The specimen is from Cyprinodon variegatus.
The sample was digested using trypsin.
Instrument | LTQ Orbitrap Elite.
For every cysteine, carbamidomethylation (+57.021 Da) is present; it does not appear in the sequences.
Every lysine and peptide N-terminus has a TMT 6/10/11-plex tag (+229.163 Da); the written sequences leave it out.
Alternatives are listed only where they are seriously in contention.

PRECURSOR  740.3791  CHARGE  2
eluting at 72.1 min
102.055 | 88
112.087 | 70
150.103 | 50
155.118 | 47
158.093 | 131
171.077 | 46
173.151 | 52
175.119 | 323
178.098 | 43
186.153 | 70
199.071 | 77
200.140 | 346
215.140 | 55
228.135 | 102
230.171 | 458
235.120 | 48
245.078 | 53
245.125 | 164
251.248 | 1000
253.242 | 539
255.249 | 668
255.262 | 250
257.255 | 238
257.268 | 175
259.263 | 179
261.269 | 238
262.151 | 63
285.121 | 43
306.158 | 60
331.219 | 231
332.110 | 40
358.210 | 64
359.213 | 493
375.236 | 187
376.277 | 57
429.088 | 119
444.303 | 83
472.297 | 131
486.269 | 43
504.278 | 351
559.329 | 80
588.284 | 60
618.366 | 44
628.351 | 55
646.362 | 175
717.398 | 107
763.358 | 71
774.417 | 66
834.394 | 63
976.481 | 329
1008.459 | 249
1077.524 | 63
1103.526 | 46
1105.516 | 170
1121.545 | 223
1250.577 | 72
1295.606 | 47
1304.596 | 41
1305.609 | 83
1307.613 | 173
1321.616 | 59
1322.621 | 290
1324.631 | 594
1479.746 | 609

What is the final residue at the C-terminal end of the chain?
Arginine, symbol R.

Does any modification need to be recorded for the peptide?
No, nothing to report.

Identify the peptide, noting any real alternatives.
EISSAGSDELSR 0.99

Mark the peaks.
1479.746: prec, 359.213: b1, 230.171: whole tag, 504.278: y4, 976.481: b8, 175.119: y1, 1008.459: y10, 331.219: a1, 1121.545: y11, 375.236: y3, 646.362: b4, 1105.516: b9, 245.125: y2-NH3, 158.093: y1-NH3, 472.297: b2, 717.398: b5, 102.055: immonium E, 444.303: a2, 559.329: b3, 763.358: y7, 112.087: immonium R-NH3, 774.417: b6, 358.210: y3-NH3, 262.151: y2, 834.394: y8, 1077.524: a9, 628.351: b4-H2O, 1103.526: y11-H2O, 618.366: a4, 486.269: y4-H2O, 332.110: int(SDE)

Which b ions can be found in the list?
b1, b2, b3, b4, b5, b6, b8 and b9.